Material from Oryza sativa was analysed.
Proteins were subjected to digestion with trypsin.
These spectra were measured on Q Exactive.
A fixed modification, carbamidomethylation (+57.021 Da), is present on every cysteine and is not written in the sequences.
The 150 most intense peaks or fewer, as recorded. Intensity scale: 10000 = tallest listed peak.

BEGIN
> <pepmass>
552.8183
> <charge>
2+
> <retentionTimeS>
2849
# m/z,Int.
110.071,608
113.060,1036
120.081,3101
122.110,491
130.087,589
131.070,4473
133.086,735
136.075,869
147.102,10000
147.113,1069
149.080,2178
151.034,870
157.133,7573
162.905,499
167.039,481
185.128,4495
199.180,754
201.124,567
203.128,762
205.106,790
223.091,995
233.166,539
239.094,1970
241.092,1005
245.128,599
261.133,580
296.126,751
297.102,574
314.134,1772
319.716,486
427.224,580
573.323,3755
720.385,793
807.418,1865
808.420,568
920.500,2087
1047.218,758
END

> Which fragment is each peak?
imm(F) 120.081; y1-NH3 130.087; y1 147.113; a2 157.133; b2 185.128; internal LS 201.124; internal FP 245.128; internal PSE 314.134; y5 573.323; y6 720.385; y7 807.418; y7 isotope 808.420; y8 920.500

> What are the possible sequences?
{"ALLSFPSEIK": "99%"}